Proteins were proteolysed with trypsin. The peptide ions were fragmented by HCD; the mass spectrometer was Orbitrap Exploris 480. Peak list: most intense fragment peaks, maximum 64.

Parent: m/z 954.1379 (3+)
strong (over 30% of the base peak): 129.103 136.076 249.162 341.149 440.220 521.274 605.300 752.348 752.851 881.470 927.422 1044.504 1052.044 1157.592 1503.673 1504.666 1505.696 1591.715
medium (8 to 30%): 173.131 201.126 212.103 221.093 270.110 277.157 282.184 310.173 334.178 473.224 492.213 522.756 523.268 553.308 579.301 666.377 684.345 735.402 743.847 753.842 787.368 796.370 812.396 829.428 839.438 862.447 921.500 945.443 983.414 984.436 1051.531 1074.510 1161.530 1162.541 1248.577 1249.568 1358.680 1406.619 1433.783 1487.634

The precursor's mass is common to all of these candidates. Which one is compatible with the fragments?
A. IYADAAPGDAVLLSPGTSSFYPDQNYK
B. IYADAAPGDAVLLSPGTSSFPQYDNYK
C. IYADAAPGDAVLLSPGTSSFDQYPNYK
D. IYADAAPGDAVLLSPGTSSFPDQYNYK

The answer is C.

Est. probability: 99%
Peak labels:
ion	m/z
y1-H2O+	129.103
Imm-Y	136.076
internal LS-CO	173.131
internal LS	201.126
internal PN	212.103
a2+	249.162
internal PGD	270.110
b2+	277.157
y2+	310.173
internal APGD	341.149
internal PGDAV	440.220
y4+	521.274
b6+	605.300
y5+	684.345
y13-NH3++	743.847
y13++	752.348
y13++ isotope	752.851
y6+	812.396
y7+	927.422
b10+	945.443
b11+	1044.504
y19++	1051.531
y8+	1074.510
b12+	1157.592
y9+	1161.530
y9+ isotope	1162.541
y10+	1248.577
y12+	1406.619
y13+	1503.673
y13+ isotope	1504.666